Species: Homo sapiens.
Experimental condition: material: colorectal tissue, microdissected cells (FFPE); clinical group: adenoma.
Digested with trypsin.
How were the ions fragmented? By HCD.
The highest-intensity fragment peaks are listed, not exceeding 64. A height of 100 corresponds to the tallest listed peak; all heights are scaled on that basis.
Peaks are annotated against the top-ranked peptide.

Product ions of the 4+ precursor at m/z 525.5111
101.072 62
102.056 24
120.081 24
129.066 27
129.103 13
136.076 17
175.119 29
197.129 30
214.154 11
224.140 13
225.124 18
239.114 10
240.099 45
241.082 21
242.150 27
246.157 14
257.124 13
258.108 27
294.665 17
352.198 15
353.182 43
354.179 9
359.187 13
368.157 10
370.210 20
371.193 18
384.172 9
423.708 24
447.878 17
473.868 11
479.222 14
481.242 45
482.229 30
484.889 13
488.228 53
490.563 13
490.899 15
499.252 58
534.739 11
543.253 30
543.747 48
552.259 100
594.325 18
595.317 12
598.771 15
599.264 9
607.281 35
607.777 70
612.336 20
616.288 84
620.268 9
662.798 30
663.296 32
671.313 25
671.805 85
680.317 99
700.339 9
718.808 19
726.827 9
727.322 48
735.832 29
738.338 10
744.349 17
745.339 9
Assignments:
175.12  y1 +R
294.67  y4 2+ +ERQ
359.19  y5 2+ +E
423.71  y6 2+ +E
488.23  y7 2+ +E
552.26  y8 2+ +Q
616.29  y9 2+ +Q
680.32  y10 2+ +Q
744.35  y11 2+ +Q
242.15  b2 +QL
370.21  b3 +Q
499.25  b4 +E
612.34  b5 +L
700.34  y5-NH3
479.22  y7-H2O 2+
543.25  y8-H2O 2+
543.75  y8-NH3 2+
607.28  y9-H2O 2+
607.78  y9-NH3 2+
671.31  y10-H2O 2+
671.81  y10-NH3 2+
735.83  y11-NH3 2+
224.14  b2-H2O
225.12  b2-NH3
352.20  b3-H2O
353.18  b3-NH3
481.24  b4-H2O
482.23  b4-NH3
594.33  b5-H2O
101.07  a1
214.15  a2
240.10  int QE-H2O
257.12  int QQ
258.11  int QE
371.19  int LQE
102.06  imm E
Possible sequences:
1. QLQELQQQQEEEERQR 99%
Chemical formula: C84H139N29O34
Calculated mass: 2098.0039 Da
Mass error: +5.4 ppm
Matched intensity: 73%
Backbone bonds with an ion: 12 of 15
From protein: Nitric oxide-associated protein 1 (NOA1, Q8NC60)
Location: 90-105
Species: Homo sapiens
Residues the ladder does not order: Q1-L2, E13-Q15